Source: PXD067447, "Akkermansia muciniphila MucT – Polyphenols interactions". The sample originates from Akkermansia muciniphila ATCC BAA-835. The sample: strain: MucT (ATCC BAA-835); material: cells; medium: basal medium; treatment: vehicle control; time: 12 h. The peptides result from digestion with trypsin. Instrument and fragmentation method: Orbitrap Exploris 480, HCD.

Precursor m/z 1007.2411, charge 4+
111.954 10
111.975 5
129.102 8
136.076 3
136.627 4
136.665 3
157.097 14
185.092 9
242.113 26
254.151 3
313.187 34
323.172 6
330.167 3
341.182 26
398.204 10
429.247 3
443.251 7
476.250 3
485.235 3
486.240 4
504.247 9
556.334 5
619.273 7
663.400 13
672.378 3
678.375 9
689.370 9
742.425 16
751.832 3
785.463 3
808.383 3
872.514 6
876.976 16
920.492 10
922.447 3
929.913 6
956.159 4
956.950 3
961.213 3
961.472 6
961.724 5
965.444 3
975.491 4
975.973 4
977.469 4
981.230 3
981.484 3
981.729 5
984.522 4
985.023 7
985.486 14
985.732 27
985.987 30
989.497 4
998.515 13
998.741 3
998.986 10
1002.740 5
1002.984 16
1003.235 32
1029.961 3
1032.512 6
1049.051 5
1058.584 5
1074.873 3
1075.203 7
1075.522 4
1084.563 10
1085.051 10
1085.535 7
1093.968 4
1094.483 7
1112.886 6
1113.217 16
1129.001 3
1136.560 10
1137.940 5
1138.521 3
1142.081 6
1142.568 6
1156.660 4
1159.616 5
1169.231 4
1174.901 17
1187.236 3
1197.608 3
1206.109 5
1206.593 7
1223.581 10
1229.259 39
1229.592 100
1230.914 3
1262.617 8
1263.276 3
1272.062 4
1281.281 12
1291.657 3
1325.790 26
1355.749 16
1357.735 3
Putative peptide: SPGVYDANQNDRQGIQDAEQSPGDKPVTWSISRPNAK
Assignment confidence: confident
Formula: C170H265N53O61 | Calculated monoisotopic mass: 4024.9263 Da | Bonds covered: 23 of 36 | Protein: Alkyl sulfatase and related hydrolase-like protein (Amuc_2022, B2UP61) | Measured neutral mass: 4024.935 Da | Stretches of unproven order: Q9-G14, P22-D24, P26-V27, W29-S30, S32-R33, P34-K37
Ions assigned: y1-18 (129.10); imm Y (136.08); a2 (157.10); b2 (185.09); b3 (242.11); internal PGV (254.15); a4 (313.19); b4-18 (323.17); b4 (341.18); internal PGDK (398.20); y4 (429.25); a5 (476.25); b5-18 (486.24); b5 (504.25); b6 (619.27); y6 (672.38); y12^2 (678.38); y13^2 (742.43); b14^2 (751.83); y7 (785.46); b15^2 (808.38); y16^2 (876.98); y17^2 (920.49); b17^2 (929.91); b18^2 (965.44); y18^2 (984.52); y18^2 iso1 (985.02); y36^4 (985.49); y36^4 iso1 (985.73); y36^4 iso2 (985.99); precursor-18^4 (1002.74); precursor-17^4 (1002.98); precursor-17^4 iso1 (1003.24); b19^2 (1029.96); y19^2 (1049.05); y9 (1058.58); y29^3 (1074.87); y29^3 iso1 (1075.20); y20^2 (1084.56); y30^3 (1112.89); y30^3 iso1 (1113.22); b21-17^2 (1129.00); y31^3 (1136.56); y21^2 (1142.08); y10 (1159.62); y32^3 (1174.90); y22-17^2 (1197.61); y22^2 (1206.11); y33^3 (1229.26); y33^3 iso1 (1229.59); b24^2 (1272.06); y35^3 (1281.28); y12 (1355.75)